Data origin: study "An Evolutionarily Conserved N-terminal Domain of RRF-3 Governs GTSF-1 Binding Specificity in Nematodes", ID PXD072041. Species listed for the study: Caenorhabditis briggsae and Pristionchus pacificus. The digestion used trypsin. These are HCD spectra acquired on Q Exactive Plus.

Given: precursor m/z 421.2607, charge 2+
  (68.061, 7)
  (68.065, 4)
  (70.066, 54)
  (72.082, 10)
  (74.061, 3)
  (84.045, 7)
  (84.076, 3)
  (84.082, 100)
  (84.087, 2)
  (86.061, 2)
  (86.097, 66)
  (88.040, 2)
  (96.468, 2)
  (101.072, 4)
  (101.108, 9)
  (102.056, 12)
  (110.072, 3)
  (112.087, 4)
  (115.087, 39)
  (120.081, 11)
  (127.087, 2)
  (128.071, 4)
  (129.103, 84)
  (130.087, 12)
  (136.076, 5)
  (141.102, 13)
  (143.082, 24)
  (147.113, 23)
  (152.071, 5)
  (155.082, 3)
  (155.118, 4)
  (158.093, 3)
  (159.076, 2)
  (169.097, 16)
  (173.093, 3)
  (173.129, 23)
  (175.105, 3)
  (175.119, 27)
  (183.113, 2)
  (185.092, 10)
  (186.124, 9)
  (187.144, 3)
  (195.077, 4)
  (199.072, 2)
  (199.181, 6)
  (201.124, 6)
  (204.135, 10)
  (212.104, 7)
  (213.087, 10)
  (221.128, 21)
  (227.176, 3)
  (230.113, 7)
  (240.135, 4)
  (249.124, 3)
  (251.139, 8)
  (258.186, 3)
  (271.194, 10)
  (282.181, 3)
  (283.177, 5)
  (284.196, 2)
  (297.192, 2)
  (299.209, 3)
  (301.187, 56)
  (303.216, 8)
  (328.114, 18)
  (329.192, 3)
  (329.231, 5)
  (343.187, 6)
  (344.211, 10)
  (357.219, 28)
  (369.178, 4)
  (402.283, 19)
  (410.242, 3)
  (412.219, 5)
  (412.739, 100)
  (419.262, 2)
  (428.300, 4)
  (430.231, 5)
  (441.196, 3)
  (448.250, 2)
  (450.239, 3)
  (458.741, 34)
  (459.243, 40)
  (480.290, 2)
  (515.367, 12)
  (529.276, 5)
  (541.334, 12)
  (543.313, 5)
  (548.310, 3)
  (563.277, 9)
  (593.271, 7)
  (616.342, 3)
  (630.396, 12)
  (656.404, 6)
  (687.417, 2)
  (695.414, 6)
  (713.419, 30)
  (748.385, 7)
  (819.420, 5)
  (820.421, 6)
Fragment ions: 147.113 y1 +K, 204.135 y2 +G, 301.187 y3 +P, 430.231 y4 +E, 543.313 y5 +I, 656.404 y6 +L, 713.419 y7 +G, 357.219 y7^2, 186.124 b2 +KG, 299.209 b3 +L, 541.334 b5 +IE, 695.414 b7 +PG, 129.103 y1-18, 130.087 y1-17, 283.177 y3-18, 412.219 y4-18, 169.097 b2-17, 282.181 b3-17, 101.108 a1, 284.196 int(GLI), 70.066 imm. P, 84.045 imm. E-18, 84.082 imm. K-17, 86.097 imm. L/I, 102.056 imm. E
Putative peptide: KGLIEPGK - 99%
Chemical formula: C38H68N10O11; Theoretical neutral mass: 840.5069 Da; Precursor mass error: -0.1 ppm; Backbone bonds with an ion: 7 of 7; Neutral mass: 840.507 Da